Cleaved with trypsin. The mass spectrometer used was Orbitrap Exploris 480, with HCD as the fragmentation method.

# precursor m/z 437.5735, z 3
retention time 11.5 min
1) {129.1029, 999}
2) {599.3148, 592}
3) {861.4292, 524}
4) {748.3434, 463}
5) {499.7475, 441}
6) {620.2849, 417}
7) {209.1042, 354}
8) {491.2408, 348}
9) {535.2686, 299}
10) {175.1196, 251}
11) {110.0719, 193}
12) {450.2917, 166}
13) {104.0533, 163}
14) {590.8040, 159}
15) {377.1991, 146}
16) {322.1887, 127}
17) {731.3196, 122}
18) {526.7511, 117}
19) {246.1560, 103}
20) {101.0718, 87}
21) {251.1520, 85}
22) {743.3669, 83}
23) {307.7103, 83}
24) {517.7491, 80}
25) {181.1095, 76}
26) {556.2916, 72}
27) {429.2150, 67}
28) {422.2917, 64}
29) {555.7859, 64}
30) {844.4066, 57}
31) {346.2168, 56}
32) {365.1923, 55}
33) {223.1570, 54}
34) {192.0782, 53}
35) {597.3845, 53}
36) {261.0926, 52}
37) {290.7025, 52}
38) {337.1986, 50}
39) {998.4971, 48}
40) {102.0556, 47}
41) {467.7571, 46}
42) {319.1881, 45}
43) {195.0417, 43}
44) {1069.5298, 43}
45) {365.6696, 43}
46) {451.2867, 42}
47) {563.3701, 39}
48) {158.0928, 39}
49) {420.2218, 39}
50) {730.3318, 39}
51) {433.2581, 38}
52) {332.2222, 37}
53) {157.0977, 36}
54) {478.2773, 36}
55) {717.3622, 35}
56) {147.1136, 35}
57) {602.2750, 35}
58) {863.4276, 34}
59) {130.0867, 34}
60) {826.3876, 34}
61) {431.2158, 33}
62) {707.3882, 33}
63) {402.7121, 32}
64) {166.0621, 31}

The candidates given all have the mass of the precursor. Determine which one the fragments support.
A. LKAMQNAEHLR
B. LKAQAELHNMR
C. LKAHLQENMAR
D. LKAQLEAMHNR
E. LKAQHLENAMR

C. Matching b and y ions: 6 for A, 6 for B, 16 for C, 6 for D and 11 for E.

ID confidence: 0.99
Annotation:
101.0718 imm Q
102.0556 imm E
104.0533 imm M
110.0719 imm H
158.0928 y1-NH3
175.1196 y1
181.1095 internal AH-CO
209.1042 internal AH
223.1570 internal HL-CO
246.1560 y2
251.1520 internal HL
322.1887 internal AHL
337.1986 internal KAH
346.2168 b6^2
365.6696 y6-H2O^2
377.1991 y3
431.2158 y7^2
433.2581 b4-NH3
467.7571 b8^2
491.2408 y4
499.7475 y8^2
526.7511 y9-NH3^2
535.2686 y9^2
563.3701 b5
590.8040 y10-NH3^2
599.3148 y10^2
602.2750 y5-H2O
620.2849 y5
730.3318 y6-H2O
731.3196 y6-NH3
748.3434 y6
844.4066 y7-NH3
861.4292 y7
998.4971 y8
1069.5298 y9